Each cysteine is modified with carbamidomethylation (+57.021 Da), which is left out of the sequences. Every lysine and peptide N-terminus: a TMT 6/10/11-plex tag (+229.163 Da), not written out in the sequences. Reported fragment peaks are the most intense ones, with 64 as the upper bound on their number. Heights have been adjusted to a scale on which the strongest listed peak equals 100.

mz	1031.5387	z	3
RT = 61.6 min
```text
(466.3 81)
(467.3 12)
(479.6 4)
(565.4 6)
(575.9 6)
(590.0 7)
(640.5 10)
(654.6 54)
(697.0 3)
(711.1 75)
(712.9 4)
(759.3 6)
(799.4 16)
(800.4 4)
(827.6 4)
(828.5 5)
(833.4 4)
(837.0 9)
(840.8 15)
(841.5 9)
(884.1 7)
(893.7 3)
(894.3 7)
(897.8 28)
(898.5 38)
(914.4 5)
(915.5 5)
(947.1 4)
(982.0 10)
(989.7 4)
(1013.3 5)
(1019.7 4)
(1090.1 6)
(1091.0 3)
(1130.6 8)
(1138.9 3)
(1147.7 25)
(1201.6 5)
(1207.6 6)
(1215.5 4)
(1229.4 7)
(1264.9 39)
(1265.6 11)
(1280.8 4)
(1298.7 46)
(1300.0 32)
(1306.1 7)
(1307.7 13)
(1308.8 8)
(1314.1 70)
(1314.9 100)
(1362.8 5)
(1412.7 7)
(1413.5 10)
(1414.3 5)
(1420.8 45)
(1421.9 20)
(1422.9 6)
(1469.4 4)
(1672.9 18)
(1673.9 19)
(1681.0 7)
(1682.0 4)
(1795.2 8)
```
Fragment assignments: {"y4+": 466.3, "y5+": 565.4, "y7+": 799.4, "y8+": 914.4, "y10+": 1130.6, "y11+": 1201.6, "y12+": 1298.7, "y13+": 1412.7, "y15+": 1672.9, "y15++": 837.0, "y16++": 893.7, "b6++": 590.0, "b7+": 1307.7, "b7++": 654.6, "b8+": 1420.8, "b8++": 711.1, "b10+": 1681.0, "b10++": 840.8, "b11++": 898.5, "b13++": 982.0, "b15++": 1090.1, "b16++": 1147.7, "b18++": 1264.9, "b19++": 1314.1, "b20++": 1362.8, "y4+ 13C": 467.3, "y7+ 13C": 800.4, "b7+ 13C": 1308.8, "b8+ 13C": 1421.9, "y15+ 13C": 1673.9, "b10+ 13C": 1682.0}
Leading candidate: LKEEGYELPYNPATDDYAVPPPR - 99%
Precursor mass error: +1.1 ppm | Cleavages seen: 12 of 22 | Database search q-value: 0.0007 | Measured neutral mass: 3091.594 Da

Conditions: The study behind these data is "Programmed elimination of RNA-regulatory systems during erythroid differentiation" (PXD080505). The study's record names Homo sapiens and Mus musculus. Sorted reticulocytes lysed in urea, reduced/alkylated, chloroform-methanol precipitated, Trypsin/LysC digested, TMT labeled, pooled, basic pH reversed-phase fractionated (12 fractions), nanoLC on Accucore C18, Orbitrap Lumos/Ascend with FAIMS in SPS-MS3 mode. Sample conditions: material: sorted blood reticulocytes; method: TMT multiplexed, SPS-MS3 with FAIMS; fraction: BPRP fraction 02. The proteins underwent trypsin digestion. Fragmentation by CID. Fragment tolerance: 0.5 m/z.